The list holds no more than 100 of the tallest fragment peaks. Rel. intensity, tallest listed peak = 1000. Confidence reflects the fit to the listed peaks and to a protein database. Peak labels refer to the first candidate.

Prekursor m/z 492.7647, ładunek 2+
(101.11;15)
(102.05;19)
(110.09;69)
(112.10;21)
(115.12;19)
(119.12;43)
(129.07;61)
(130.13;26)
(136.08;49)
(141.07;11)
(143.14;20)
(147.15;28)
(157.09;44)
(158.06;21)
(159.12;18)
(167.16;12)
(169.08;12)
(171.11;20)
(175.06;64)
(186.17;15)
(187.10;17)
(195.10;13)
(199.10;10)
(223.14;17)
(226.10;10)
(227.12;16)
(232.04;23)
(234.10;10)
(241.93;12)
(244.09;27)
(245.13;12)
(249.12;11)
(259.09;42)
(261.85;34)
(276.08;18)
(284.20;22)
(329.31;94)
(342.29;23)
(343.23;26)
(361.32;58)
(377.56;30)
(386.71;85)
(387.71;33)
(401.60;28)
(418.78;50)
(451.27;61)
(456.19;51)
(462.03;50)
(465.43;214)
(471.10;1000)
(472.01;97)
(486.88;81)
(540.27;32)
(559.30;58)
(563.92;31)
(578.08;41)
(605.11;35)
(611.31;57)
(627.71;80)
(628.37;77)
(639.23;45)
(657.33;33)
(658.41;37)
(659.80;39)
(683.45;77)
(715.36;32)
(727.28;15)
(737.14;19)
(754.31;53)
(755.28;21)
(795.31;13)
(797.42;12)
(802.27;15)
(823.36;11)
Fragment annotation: {"b4": 471.10, "b4 M+1": 472.01}
Candidate sequences:
1. DQNLRNPK	0.35

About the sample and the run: Sample origin: Homo sapiens. Conditions of this sample: treatment: Myc-Trap pull-down (bait ONECUT2-myc); extract: Myc-Trap immunoprecipitate, in-gel tryptic digest. Proteolysis was carried out with trypsin. Note that the instrument was Orbitrap Fusion Lumos. Fragments were measured at unit resolution, so match them within 0.5 m/z.